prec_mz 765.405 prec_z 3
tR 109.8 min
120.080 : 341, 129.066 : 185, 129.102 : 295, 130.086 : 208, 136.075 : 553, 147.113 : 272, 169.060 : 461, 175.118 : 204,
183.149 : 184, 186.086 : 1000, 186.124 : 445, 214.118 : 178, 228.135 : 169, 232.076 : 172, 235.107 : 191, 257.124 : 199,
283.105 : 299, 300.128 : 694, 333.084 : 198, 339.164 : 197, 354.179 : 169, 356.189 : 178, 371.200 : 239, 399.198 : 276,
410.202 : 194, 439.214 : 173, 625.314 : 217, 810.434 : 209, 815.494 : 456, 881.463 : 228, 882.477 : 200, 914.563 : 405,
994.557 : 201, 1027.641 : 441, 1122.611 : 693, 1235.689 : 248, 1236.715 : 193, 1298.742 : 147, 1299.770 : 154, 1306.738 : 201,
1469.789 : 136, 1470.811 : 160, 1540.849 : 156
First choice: GQNVQQVAYAIGALAK[Carbamidomethyl]SVYEK 90%
Modifications: carbamidomethylation on K16 | Matched intensity: 69% | Cleavages seen: 14 of 20 | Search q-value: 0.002 | Organism: Rattus norvegicus
What each peak is: y1 +K at 147.113, y3 +YE at 439.214, y5 +SV at 625.314, y6 +K[Carbamidomethyl] at 810.434, y7 +A at 881.463, y8 +L at 994.557, y10 +GA at 1122.611, y11 +I at 1235.689, y12 +A at 1306.738, y13 +Y at 1469.789, y14 +A at 1540.849, b2 +GQ at 186.086, b3 +N at 300.128, b4 +V at 399.198, y1-H2O at 129.102, y1-NH3 at 130.086, b2-NH3 at 169.060, b3-NH3 at 283.105, a4 at 371.200, int. GA at 129.066, int. NV-CO at 186.124, int. NV at 214.118, int. VQ at 228.135, int. AY at 235.107, int. QQ at 257.124, int. VQQ at 356.189, imm. Y at 136.075

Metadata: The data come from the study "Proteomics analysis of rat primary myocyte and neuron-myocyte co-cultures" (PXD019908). The sample originates from Rattus norvegicus. Digestion of the proteins employed trypsin. Run on Q Exactive.